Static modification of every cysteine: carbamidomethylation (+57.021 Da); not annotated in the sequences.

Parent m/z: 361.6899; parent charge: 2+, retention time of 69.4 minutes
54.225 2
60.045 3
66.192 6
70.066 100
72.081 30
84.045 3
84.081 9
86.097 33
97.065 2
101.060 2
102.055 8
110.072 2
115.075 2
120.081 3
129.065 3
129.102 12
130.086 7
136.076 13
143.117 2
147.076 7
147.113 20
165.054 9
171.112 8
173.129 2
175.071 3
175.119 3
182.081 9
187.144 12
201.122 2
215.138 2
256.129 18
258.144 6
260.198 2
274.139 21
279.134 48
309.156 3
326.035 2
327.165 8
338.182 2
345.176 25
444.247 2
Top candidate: SSVAVPY (confidence 95%)
Modified residues: none | Matched intensity: 66% | Bonds covered: 5 of 6 | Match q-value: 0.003 | Measured neutral mass: 721.365 Da
Explained peaks: {"182.081": "y1+", "279.134": "y2+", "175.071": "b2+", "274.139": "b3+", "345.176": "b4+", "444.247": "b5+", "256.129": "b3-H2O+", "327.165": "b4-H2O+", "60.045": "a1+", "147.076": "a2+", "143.117": "internal-VA-CO", "171.112": "internal-VA", "258.144": "internal-SVA", "70.066": "imm(P)", "72.081": "imm(V)", "136.076": "imm(Y)"}

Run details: The digestion used trypsin. Instrument used: Q Exactive Plus.